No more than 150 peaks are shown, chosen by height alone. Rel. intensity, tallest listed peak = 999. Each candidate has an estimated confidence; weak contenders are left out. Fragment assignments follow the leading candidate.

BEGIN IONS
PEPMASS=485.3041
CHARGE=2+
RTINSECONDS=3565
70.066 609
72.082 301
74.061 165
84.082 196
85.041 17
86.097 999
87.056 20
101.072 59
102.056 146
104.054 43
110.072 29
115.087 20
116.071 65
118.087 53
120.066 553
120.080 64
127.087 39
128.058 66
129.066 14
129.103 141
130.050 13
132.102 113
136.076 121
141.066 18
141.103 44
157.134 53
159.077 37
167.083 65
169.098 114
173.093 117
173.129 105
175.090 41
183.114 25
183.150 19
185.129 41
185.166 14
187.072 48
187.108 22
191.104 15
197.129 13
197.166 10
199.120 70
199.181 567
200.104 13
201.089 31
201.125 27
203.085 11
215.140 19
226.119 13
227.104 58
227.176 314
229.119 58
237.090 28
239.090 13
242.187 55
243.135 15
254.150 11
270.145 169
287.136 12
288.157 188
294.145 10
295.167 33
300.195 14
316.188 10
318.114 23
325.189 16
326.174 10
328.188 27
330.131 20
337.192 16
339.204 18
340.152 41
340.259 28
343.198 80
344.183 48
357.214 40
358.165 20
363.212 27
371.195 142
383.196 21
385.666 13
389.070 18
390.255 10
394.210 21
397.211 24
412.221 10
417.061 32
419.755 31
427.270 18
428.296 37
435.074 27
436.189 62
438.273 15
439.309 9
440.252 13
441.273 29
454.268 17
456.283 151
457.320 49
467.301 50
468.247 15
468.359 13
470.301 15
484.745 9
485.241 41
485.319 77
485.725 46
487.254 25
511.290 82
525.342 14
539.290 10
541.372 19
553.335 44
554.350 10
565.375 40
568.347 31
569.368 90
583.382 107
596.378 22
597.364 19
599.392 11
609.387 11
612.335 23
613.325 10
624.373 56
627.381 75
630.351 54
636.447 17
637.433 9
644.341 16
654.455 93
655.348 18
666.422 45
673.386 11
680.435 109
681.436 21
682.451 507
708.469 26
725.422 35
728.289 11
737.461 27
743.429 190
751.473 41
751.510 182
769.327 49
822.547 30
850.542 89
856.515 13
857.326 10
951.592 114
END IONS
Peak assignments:
- imm. L/I, 86.097
- imm. P, 70.066
- a2, 199.181
- y1, 120.066
- b6, 682.451
- b2, 227.176
- imm. V, 72.082
- imm. K-NH3, 84.082
- y7, 743.429
- y3, 288.157
- y3-H2O, 270.145
- imm. T, 74.061
- internal IKDV, 456.283
- y1-H2O, 102.056
- y2-H2O, 173.093
- internal PA, 169.098
- b5, 583.382
- a6, 654.455
- b8, 850.542
- internal KDV, 343.198
- internal IK, 242.187
- y6, 630.351
- internal PA-CO, 141.103
- b5-H2O, 565.375
- internal IKD, 357.214
- y7-H2O, 725.422
- y8-H2O++, 419.755
- a8, 822.547
- b3, 340.259
- y7-H2O++, 363.212
- y6-H2O, 612.335
- internal DVPA, 383.196
- y2, 191.104
- internal LIKD, 470.301
- y8, 856.515
- internal VP, 197.129
- b4, 468.359
- internal KDVP, 440.252
- b7++, 390.255
- y6-NH3, 613.325
Matches:
1) LLIKDVPAT (99%)
Mods: none
Cleavages seen: 8 of 8
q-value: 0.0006
Stretches of unproven order: none

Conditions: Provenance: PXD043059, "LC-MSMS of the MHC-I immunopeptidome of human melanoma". Sample: Homo sapiens. Experimental condition: extract: MHC class I immunoprecipitated peptides. Was there a digestion step? No, the peptides were measured without protease treatment. The mass spectrometer used for acquisition was orbitrap.